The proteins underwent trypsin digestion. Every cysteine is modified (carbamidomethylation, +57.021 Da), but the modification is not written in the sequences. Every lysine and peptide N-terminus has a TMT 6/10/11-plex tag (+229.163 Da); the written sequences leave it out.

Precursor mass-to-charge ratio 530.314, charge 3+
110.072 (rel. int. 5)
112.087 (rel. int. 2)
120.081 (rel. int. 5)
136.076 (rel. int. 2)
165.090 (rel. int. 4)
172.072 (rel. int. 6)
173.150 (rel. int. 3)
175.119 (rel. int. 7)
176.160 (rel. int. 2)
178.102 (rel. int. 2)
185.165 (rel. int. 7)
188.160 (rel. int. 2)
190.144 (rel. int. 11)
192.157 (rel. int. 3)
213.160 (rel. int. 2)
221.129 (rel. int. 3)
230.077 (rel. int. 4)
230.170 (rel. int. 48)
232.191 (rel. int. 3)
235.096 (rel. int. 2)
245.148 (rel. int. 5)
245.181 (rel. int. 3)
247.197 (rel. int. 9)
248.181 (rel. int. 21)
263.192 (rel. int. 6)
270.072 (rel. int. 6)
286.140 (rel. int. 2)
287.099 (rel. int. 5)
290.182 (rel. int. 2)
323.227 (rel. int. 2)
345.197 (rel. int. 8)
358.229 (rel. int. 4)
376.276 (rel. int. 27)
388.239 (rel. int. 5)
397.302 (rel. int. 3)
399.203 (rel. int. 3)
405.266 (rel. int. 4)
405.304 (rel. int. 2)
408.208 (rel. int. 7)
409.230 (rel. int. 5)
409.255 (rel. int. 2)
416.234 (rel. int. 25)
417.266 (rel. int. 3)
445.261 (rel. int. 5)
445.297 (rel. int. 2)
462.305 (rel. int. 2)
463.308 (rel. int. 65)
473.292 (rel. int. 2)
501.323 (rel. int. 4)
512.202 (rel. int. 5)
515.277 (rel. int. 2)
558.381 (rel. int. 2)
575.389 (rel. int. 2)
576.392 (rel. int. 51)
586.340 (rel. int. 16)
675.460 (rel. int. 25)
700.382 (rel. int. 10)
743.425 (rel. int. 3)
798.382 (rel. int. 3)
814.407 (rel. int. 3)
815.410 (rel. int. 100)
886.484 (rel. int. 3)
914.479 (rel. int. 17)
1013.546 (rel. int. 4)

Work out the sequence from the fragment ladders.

Precursor m/z = 530.314, charge = 3+, neutral mass = 1587.920 Da.

Take water plus a proton (19.018) as the start and read the y series from the C-terminus:
y1 376.276: +357.258 = K(+229.16)
y2 463.308: +87.032 = S
y3 576.392: +113.084 = L/I
y4 675.460: +99.068 = V
Spacing between the final y ion and MH+: 913.47 = an open gap

b series, read from the N-terminus, beginning at a proton (1.007):
b1 345.197: +344.190 = D with the terminal +229.16
b2 416.234: +71.037 = A
b4 586.340: +170.106 = a gap that fits A + V, or G + L/I (order open)
b5 700.382: +114.042 = N
b6 815.410: +115.028 = D
b7 914.479: +99.069 = V
b8 1013.546: +99.067 = V
Remaining mass between the last b ion and MH+ - H2O: 557.37 = an open gap

From these steps alone: DA<170.106>NDVVLSK. L = Leu or Ile.

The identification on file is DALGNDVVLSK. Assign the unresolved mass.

170.106 Da is LG, whose residues add up to 170.106.
Whole peptide: calculated 1587.924 Da, measured 1587.920.

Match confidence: confident, 99%
Labelled peaks:
815.41: b6
463.31: y2
576.39: y3
230.17: whole tag
376.28: y1
675.46: y4
416.23: b2
914.48: b7
586.34: b4
700.38: b5
345.20: b1
185.17: VL-CO internal
172.07: GN internal
287.10: GND internal
388.24: a2
501.32: a3
1013.55: b8
230.08: ND internal
798.38: b6-NH3
886.48: a7
445.30: y2-H2O
558.38: y3-H2O
213.16: VL internal